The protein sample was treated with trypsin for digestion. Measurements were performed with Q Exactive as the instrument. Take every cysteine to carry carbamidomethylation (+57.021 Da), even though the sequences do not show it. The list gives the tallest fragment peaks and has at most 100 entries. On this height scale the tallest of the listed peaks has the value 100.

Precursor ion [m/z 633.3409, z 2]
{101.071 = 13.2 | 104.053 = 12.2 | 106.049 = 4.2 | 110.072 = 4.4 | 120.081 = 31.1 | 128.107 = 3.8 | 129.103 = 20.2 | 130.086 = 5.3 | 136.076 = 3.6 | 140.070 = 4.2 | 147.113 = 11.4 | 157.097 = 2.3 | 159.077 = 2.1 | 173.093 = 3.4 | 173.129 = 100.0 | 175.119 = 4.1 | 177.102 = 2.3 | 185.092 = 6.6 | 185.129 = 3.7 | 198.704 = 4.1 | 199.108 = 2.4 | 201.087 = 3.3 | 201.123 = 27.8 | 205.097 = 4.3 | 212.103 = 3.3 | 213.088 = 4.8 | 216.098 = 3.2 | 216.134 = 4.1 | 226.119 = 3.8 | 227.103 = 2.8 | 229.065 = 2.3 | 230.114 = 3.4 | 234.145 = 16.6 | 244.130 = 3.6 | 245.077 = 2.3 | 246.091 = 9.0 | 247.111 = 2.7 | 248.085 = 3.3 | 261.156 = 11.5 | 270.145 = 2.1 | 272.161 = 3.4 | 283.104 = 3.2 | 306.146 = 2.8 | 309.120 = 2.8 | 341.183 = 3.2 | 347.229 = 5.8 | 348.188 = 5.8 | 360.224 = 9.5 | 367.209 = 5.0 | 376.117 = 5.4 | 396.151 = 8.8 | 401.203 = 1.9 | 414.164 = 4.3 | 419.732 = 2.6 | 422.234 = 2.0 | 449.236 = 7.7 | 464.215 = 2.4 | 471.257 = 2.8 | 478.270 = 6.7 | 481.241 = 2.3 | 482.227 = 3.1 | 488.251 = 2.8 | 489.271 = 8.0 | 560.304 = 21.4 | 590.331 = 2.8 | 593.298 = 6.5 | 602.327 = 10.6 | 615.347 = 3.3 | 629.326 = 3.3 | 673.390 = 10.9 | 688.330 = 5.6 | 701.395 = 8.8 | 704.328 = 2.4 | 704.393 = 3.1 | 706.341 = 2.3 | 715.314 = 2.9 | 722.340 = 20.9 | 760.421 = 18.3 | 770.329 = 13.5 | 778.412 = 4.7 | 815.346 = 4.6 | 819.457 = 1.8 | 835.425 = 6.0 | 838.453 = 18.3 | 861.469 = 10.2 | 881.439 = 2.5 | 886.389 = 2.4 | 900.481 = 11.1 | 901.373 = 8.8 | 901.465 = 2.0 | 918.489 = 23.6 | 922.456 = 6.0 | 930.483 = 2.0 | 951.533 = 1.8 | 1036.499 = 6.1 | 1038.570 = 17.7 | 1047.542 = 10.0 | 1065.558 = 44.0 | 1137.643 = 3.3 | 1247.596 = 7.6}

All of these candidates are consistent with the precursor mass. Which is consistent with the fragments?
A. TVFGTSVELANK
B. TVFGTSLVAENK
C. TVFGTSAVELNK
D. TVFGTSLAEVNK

The answer is D, TVFGTSLAEVNK.

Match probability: 0.99
Annotated peaks:
imm F 120.081
y1-H2O 129.103
y1-NH3 130.086
y1 147.113
internal GT 159.077
internal AE-CO 173.093
a2 173.129
internal FG-CO 177.102
internal LA 185.129
internal AE 201.087
b2 201.123
internal FG 205.097
y2-NH3 244.130
y2 261.156
internal SLA 272.161
internal FGT 306.146
b3 348.188
y3 360.224
internal SLAE 401.203
y8-H2O^2 422.234
y4-H2O 471.257
b5-H2O 488.251
y4 489.271
y5 560.304
b6 593.298
y6 673.390
y7 760.421
y8 861.469
y9-H2O 900.481
y9-NH3 901.465
y9 918.489
y10-H2O 1047.542
y10 1065.558
Probably co-isolated: QTNSIEDMISK (2+), giving b2 230.114, y2 234.145, y3 347.229, y4 478.270, y6 722.340, y7 835.425, y8 922.456, y9 1036.499